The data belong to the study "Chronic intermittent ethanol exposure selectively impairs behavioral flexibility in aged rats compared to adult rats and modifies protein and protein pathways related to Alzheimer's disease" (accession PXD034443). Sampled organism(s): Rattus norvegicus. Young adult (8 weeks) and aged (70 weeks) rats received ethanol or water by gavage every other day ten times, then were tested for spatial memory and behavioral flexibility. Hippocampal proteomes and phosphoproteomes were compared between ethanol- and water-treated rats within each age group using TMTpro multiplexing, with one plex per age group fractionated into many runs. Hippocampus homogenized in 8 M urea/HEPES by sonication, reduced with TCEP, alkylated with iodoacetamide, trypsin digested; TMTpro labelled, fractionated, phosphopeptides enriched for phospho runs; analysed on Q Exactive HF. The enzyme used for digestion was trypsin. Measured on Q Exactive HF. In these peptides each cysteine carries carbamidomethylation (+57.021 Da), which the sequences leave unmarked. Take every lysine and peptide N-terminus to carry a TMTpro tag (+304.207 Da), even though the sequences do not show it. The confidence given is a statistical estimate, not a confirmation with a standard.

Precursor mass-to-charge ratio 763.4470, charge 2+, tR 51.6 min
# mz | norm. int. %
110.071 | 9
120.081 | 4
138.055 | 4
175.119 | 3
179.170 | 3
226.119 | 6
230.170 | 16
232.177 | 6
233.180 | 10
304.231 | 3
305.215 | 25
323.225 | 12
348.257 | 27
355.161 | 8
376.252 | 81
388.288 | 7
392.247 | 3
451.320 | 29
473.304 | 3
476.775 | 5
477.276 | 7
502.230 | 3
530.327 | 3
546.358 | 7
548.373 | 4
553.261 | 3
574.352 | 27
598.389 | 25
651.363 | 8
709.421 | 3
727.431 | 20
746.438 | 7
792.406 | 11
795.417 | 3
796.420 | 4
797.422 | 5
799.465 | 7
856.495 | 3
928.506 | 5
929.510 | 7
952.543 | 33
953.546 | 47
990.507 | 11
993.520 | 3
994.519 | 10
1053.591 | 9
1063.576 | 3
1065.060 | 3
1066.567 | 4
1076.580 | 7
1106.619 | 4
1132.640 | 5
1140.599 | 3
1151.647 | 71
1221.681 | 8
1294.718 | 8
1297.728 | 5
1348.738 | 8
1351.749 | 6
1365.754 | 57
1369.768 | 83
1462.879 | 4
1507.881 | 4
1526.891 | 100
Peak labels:
ion	m/z
y1 +K	451.320
y2 +F	598.389
y3 +E	727.431
y5 +PQ	952.543
y5(2+)	476.775
y6 +T	1053.591
b1 +A	376.252
b2 +P	473.304
b3 +T	574.352
b5 +PQ	799.465
b6 +E	928.506
y3-18	709.421
y7-18	1132.640
a1	348.257
a3	546.358
internal-PQE	355.161
internal-PQEF	502.230
internal-PTPQE	553.261
immonium F	120.081
intact tag	305.215
Candidate: APTPQEFK [99%]
PTMs: only the fixed ones
Elemental formula: C58[13C]14H114N12[15N]4O19
Precursor mass error: -0.2 ppm
Bonds covered: 6 of 7
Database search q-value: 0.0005
Taxon: Rattus norvegicus
Precursor neutral mass: 1524.879 Da